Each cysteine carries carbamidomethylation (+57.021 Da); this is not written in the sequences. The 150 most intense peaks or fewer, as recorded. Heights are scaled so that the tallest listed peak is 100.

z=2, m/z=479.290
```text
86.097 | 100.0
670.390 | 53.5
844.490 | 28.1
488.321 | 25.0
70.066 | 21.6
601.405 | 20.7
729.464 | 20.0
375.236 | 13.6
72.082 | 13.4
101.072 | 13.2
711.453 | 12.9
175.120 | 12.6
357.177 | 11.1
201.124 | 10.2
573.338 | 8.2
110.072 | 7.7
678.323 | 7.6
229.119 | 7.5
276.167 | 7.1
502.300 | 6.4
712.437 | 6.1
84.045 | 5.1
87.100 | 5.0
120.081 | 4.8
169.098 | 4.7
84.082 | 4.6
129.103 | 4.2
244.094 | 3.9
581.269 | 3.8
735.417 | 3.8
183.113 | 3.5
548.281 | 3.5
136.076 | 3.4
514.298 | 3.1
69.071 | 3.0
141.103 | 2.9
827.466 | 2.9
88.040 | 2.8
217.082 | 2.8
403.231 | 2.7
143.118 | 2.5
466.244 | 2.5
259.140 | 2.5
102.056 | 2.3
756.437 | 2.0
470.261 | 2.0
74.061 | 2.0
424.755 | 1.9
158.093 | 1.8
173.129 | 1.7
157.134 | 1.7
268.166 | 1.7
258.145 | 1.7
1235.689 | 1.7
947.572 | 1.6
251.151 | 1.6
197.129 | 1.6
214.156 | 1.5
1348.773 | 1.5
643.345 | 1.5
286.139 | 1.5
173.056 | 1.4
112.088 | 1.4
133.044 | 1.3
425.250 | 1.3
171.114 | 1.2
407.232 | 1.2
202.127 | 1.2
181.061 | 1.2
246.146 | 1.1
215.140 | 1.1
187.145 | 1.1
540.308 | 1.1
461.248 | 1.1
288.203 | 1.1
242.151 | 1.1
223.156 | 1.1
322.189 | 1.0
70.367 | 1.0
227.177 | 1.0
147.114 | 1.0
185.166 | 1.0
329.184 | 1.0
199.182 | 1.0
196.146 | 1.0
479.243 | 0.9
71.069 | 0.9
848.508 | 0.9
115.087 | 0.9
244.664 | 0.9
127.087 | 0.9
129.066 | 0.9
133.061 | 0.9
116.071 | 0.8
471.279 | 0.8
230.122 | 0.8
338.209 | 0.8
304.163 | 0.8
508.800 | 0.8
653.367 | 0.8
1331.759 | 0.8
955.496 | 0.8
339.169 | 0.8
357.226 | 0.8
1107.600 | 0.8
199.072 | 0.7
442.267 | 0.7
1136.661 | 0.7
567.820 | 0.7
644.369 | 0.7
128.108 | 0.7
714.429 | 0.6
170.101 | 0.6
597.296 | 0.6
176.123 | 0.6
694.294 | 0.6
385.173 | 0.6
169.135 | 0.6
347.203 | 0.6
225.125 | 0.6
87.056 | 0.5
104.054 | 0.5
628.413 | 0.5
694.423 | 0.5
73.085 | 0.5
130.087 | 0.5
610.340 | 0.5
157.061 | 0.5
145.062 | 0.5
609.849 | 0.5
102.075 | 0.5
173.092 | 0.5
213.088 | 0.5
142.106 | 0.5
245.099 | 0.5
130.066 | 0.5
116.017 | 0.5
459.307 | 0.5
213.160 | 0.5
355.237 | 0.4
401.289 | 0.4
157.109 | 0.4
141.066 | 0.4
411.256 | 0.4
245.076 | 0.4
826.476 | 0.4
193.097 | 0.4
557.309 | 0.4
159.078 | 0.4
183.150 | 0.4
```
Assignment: IDQLLVTR - secure
PTMs: none
Theoretical neutral mass: 956.5655 Da
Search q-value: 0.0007
Measured neutral mass: 956.565 Da
Stretches of unproven order: none
Annotated peaks:
72.082: immonium V
73.085: immonium V M+1
74.061: immonium T
84.045: immonium Q-NH3
86.097: immonium L/I
87.100: immonium L/I M+1
88.040: immonium D
101.072: immonium Q
102.075: immonium Q M+1
112.088: immonium R-NH3
157.109: y1-H2O
158.093: y1-NH3
175.120: y1
176.123: y1 M+1
185.166: internal LV-CO
199.182: internal LL-CO
201.124: a2
202.127: a2 M+1
213.160: internal LV
214.156: internal QL-CO
227.177: internal LL
229.119: b2
230.122: b2 M+1
242.151: internal QL
244.094: internal DQ
244.664: y4++
245.099: internal DQ M+1
259.140: y2-NH3
276.167: y2
329.184: a3
339.169: b3-H2O
355.237: internal QLL
357.177: b3
357.226: y3-H2O
375.236: y3
442.267: a4
470.261: b4
488.321: y4
601.405: y5
711.453: y6-H2O
712.437: y6-NH3
729.464: y6
826.476: y7-H2O
827.466: y7-NH3
844.490: y7

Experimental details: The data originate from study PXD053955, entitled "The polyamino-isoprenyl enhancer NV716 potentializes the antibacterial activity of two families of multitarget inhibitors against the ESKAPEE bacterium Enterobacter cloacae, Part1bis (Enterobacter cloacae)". Source organism: Enterobacter cloacae. Conditions of this sample: strain: ATCC 23355; material: cell lysate; extract: streptavidin enrichment of click-labelled proteins. Digestion was done with trypsin. The instrument used was Q Exactive Plus. Note that fragments of known charge are reported as if singly charged.